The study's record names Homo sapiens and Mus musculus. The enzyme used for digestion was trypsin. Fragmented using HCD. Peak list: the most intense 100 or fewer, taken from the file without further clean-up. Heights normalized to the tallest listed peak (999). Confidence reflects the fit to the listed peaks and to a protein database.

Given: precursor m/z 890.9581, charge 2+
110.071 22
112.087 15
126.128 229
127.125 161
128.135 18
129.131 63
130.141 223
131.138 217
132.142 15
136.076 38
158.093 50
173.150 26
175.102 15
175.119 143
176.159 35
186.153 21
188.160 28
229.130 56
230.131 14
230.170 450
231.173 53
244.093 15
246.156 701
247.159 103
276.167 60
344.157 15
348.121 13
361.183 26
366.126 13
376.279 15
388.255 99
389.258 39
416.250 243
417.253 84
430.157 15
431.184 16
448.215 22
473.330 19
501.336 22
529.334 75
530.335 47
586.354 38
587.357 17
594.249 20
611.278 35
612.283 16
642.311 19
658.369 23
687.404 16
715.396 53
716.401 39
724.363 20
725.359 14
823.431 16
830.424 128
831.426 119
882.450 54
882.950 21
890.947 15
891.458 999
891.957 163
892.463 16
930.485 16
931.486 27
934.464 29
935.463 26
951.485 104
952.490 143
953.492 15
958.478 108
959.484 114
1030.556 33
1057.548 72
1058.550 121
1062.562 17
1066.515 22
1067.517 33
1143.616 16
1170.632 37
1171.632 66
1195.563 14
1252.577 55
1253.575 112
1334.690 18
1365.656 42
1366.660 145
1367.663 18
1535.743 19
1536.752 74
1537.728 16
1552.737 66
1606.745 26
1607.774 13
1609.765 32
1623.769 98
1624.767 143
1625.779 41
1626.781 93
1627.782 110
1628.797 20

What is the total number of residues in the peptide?
It has 13 residues.

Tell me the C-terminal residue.
R = arginine.

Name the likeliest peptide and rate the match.
(tmt)-WLGEDQVIYSDAR [99%]

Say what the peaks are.
imm(R-NH3) at 112.087 | reporter at 126.128 | reporter at 127.125 | reporter at 128.135 | reporter at 129.131 | reporter at 130.141 | reporter at 131.138 | reporter isotope at 132.142 | imm(Y) at 136.076 | y(1)-NH3 at 158.093 | y(1) at 175.119 | y(2)-NH3 at 229.130 | y(2)-NH3 isotope at 230.131 | cleaved tag at 230.170 | cleaved tag isotope at 231.173 | int(DQ) at 244.093 | y(2) at 246.156 | y(2) isotope at 247.159 | y(3)-NH3 at 344.157 | y(3) at 361.183 | a(1) at 388.255 | a(1) isotope at 389.258 | b(1) at 416.250 | b(1) isotope at 417.253 | int(GEDQ) at 430.157 | y(4)-NH3 at 431.184 | y(4) at 448.215 | a(2) at 501.336 | b(2) at 529.334 | b(2) isotope at 530.335 | b(3) at 586.354 | b(3) isotope at 587.357 | y(5)-NH3 at 594.249 | y(5) at 611.278 | y(5) isotope at 612.283 | a(4) at 687.404 | b(4) at 715.396 | b(4) isotope at 716.401 | y(6) at 724.363 | y(7) at 823.431 | b(5) at 830.424 | b(5) isotope at 831.426 | parent-NH3^2 at 882.450 | parent-NH3^2 isotope at 882.950 | a(6) at 930.485 | y(8)-NH3 at 934.464 | y(8)-NH3 isotope at 935.463 | y(8) at 951.485 | b(6) at 958.478 | b(6) isotope at 959.484 | b(7) at 1057.548 | y(9) at 1066.515 | b(8) at 1170.632 | y(10) at 1195.563 | y(11) at 1252.577 | y(12) at 1365.656 | b(11) at 1535.743

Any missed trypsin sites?
None were missed.

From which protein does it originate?
C-type mannose receptor 2 (Mrc2, Q64449, Mus musculus), residues 533 to 545.

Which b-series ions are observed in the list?
b1, b2, b3, b4, b5, b6, b7, b8 and b11.

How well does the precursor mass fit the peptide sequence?
The deviation from the calculated m/z of 890.9570 is +1.2 ppm.